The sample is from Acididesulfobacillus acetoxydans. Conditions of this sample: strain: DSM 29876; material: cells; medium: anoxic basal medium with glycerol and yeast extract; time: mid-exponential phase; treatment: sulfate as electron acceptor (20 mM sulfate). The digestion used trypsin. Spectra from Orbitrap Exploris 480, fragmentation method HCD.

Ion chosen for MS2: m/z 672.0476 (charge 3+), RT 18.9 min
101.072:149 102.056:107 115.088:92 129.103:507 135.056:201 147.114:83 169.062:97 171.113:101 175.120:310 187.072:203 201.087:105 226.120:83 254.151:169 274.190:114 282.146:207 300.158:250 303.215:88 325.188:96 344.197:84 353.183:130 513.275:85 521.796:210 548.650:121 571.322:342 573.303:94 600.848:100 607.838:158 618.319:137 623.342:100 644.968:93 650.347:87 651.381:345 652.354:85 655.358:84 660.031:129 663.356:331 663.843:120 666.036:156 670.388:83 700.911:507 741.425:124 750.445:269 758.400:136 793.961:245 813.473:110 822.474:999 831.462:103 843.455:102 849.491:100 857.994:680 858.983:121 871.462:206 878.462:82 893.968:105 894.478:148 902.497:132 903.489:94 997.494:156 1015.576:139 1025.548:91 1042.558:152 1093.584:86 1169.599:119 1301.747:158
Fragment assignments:
y1	147.114
y8	831.462
y9	902.497
y10	1015.576
y12^2	600.848
y13	1301.747
y13^2	651.381
y14^2	700.911
y15^2	750.445
y16^2	793.961
y17^2	822.474
y18^2	857.994
b2	187.072
b3	300.158
b10	871.462
y1-18	129.103
y17-18^2	813.473
y18-17^2	849.491
b2-18	169.062
b3-18	282.146
b4-18	353.183
a1	102.056
a10	843.455
precursor-18^3	666.036
internal GL	171.113
internal AE	201.087
ID: EGLAGSVVTGKLAAKDVAAEK, 99%
Modifications: none
Elemental formula: C87H152N24O30
Precursor mass error: +5.1 ppm
Bonds covered: 13 of 20
Taxon: Acididesulfobacillus acetoxydans
Measured neutral mass: 2013.121 Da